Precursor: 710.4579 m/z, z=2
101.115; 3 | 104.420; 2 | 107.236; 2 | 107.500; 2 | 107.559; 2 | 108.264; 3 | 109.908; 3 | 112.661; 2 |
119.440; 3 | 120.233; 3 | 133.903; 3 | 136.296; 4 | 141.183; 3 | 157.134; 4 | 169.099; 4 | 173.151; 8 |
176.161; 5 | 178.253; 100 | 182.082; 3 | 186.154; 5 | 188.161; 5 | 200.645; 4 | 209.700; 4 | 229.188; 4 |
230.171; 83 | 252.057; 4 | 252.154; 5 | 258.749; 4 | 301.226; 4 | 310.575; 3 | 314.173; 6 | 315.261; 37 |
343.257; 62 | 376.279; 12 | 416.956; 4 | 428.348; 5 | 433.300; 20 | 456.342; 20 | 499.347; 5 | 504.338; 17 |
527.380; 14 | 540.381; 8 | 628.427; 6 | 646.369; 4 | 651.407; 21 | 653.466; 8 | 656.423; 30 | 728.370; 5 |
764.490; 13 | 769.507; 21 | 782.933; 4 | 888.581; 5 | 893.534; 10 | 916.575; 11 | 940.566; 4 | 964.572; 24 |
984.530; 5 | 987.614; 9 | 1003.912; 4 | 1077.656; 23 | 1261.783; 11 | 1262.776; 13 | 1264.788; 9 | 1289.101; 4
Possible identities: {"[+229.1629]-ILAELFAGK[+229.1629]": 0.99}
Modified residues: a TMT 6/10/11-plex tag on the N-terminus and a TMT 6/10/11-plex tag on K9
Calculated monoisotopic mass: 1418.8903 Da
Mass error: +7.7 ppm
Share of listed intensity explained: 61%
Cleavages seen: 8 of 8
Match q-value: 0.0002
Organism: Desulfitobacterium hafniense
Observed mass: 1418.901 Da
Interpreted peaks:
mz,ion
230.171,intact tag
314.173,int LAE
315.261,a1
343.257,b1
376.279,y1
428.348,a2
433.300,y2
456.342,b2
504.338,y3
527.380,b3
628.427,a4
651.407,y4
656.423,b4
764.490,y5
769.507,b5
888.581,a6
893.534,y6
916.575,b6
964.572,y7
987.614,b7
1077.656,y8

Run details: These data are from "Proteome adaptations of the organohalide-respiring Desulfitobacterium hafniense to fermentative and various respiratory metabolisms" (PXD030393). The sample under study is from Desulfitobacterium hafniense DCB-2. Recorded for this sample: strain: DCB-2; material: cells; extract: OFF-Gel peptide fraction; fraction: 07. Cleaved with trypsin. The measurements used Orbitrap Fusion Lumos as the mass spectrometer and HCD for fragmentation.